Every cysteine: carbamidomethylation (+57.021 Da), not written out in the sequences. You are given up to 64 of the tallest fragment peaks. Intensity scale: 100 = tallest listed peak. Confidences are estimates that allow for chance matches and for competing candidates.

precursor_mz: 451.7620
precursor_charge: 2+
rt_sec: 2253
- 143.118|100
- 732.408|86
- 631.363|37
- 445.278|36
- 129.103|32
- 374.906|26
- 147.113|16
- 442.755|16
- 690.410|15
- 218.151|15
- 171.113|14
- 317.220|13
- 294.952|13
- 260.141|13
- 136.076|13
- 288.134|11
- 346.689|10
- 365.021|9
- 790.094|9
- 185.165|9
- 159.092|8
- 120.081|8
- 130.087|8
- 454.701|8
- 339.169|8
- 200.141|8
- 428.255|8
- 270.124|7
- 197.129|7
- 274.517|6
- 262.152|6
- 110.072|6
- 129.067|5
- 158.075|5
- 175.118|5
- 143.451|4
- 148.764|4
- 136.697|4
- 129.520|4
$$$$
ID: GLTWQVAK
Conf.: confident
Formula: C42H67N11O11
Mass error: +8.1 ppm
Explained intensity: 70%
Protein match: Sulfite oxidase, mitochondrial (SUOX, P51687)
Residues: 467-474
Organism: Homo sapiens
Measured neutral mass: 901.509 Da
Explained peaks: 147.113 y_1; 218.151 y_2; 317.220 y_3; 445.278 y_4; 631.363 y_5; 732.408 y_6; 171.113 b_2; 129.103 y_1-H2O; 130.087 y_1-NH3; 200.141 y_2-H2O; 428.255 y_4-NH3; 143.118 a_2; 442.755 precursor-H2O++; 260.141 internal-TW-CO; 270.124 internal-TW-H2O; 288.134 internal-TW; 159.092 imm W

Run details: Species sampled: Homo sapiens. The data were collected using HCD fragmentation.